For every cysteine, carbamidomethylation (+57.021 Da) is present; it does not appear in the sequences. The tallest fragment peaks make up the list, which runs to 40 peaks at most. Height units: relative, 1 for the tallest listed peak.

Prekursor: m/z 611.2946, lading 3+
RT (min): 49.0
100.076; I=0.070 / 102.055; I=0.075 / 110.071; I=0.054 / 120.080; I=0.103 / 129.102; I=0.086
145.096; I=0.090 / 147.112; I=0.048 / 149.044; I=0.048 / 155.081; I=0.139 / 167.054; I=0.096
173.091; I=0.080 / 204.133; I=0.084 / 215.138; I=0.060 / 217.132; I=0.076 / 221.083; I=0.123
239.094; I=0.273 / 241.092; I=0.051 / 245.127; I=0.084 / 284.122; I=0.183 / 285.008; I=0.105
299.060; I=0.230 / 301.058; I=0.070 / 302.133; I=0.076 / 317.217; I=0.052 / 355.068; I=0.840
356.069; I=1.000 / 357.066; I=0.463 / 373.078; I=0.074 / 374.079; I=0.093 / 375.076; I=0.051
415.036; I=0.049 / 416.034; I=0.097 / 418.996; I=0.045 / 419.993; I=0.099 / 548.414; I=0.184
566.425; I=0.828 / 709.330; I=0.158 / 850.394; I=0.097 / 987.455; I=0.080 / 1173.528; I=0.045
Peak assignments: 147.112 is y1+ +K, 204.133 is y2+ +G, 317.217 is y3+ +L, 850.394 is y8+, 987.455 is y9+ +H, 1173.528 is y10+ +W, 709.330 is y12++ +PF, 173.091 is b2+ +AT, 302.133 is b3+ +E, 129.102 is y1-H2O+, 155.081 is b2-H2O+, 284.122 is b3-H2O+, 145.096 is a2+, 102.055 is imm(E), 110.071 is imm(H), 120.080 is imm(F)
Assignment: ATEIPFWHSMEGELGK
Est. probability: 99%
Lower-ranked matches: n/a
Mods: none; Chemical formula: C83H122N20O25S; Monoisotopic mass: 1830.8611 Da; Mass error: +0.5 ppm; Explained intensity: 22%; Bond coverage: 9 of 15; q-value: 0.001; Observed mass: 1830.862 Da; Termini: one end was not made by the enzyme

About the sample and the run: Cleaved with trypsin. The mass spectrometer used for acquisition was Q Exactive HF-X.